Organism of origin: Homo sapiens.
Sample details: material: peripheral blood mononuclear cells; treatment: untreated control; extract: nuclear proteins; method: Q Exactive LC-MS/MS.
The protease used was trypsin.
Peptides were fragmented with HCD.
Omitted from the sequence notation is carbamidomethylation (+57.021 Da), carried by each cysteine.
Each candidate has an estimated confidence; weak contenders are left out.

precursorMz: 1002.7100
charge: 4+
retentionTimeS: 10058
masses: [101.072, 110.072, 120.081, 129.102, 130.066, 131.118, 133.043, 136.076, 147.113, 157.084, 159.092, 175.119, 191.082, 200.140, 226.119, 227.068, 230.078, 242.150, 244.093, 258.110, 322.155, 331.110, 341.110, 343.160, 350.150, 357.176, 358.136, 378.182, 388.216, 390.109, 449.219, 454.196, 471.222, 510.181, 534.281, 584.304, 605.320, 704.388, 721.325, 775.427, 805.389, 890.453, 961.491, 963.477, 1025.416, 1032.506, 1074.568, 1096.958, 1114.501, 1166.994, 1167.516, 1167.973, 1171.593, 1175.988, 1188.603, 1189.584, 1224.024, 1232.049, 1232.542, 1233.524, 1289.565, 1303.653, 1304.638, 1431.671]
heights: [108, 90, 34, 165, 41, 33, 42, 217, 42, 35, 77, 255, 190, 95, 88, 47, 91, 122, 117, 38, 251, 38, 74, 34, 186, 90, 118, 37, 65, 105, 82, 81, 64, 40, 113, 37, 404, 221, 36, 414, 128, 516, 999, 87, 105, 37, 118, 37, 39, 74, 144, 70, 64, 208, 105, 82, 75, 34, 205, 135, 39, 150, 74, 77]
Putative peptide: YWCNDGKTPGAVN[+0.9840]ACHLSCSALLQDNIADAVACAKR (prob. 75%); alternatively YWCNDGKTPGAVNACHLSCSALLQ[+0.9840]DNIADAVACAKR (prob. 5%); alternatively YWCN[+0.9840]DGKTPGAVNACHLSCSALLQDNIADAVACAKR (prob. 5%)
Species: Homo sapiens
Neutral mass: 4006.811 Da
Annotated peaks (first sequence):
ion	m/z
y1	175.119
y4	534.281
y5	605.320
y6	704.388
y7	775.427
y7^2+	388.216
y8	890.453
y9	961.491
y10	1074.568
y12	1303.653
b2	350.150
b3	510.181
b8	1025.416
b19^2+	1096.958
b21^2+	1175.988
y11-NH3	1171.593
b22-NH3^2+	1224.024
a2	322.155
int AK	200.140
int PGA	226.119
int ND	230.078
int LQ	242.150
int QD	244.093
int ADA	258.110
int DNI	343.160
int LQD	357.176
int QDN	358.136
int CND	390.109
int LQDN	471.222
Imm-Q	101.072
Imm-H	110.072
Imm-C(cam)	133.043
Imm-Y	136.076
Imm-W	159.092